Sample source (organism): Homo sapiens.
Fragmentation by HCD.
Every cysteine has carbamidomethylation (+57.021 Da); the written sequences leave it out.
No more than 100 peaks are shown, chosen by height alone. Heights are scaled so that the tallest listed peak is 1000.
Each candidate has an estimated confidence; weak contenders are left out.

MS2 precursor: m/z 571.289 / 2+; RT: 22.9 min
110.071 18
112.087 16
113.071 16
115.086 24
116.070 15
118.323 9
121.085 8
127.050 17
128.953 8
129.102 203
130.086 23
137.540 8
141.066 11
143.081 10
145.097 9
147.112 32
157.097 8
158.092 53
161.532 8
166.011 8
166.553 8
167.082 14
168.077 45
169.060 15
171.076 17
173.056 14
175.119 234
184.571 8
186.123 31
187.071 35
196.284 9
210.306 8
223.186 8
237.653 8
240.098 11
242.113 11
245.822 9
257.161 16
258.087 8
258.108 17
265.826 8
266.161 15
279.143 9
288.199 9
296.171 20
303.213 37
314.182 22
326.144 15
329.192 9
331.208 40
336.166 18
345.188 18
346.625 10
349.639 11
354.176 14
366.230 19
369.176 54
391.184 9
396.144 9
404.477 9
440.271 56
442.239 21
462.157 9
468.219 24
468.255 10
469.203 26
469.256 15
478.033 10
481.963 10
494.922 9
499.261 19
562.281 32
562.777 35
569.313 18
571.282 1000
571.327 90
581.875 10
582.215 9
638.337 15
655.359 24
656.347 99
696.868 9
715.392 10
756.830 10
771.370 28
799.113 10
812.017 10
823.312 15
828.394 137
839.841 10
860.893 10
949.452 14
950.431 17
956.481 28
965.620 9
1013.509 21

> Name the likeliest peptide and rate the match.
QGKGDSEHKR - 0.99

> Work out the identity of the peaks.
m/z 110.071: imm. H
m/z 112.087: imm. R-NH3
m/z 158.092: a2
m/z 168.077: b2-H2O
m/z 169.060: b2-NH3
m/z 173.056: int. GD
m/z 175.119: y1
m/z 186.123: int. GK
m/z 266.161: int. HK
m/z 296.171: b3-H2O
m/z 303.213: y2
m/z 314.182: b3
m/z 354.176: b4-NH3
m/z 440.271: y3
m/z 468.219: b5-H2O
m/z 469.203: b5-NH3
m/z 562.281: parent-H2O++
m/z 562.777: parent-NH3++
m/z 569.313: y4
m/z 638.337: y5-H2O
m/z 656.347: y5
m/z 771.370: y6
m/z 828.394: y7
m/z 949.452: b9-H2O
m/z 950.431: b9-NH3
m/z 956.481: y8
m/z 1013.509: y9

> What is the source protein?
Myosin-9 (MYH9, P35579), residues 1238 to 1247.

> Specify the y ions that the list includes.
y1, y2, y3, y4, y5, y6, y7, y8 and y9.

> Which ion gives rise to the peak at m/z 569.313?
At m/z 569.313 the ion is y4, which denotes the last 4 residues (EHKR), charge 1+.

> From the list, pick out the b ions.
b3.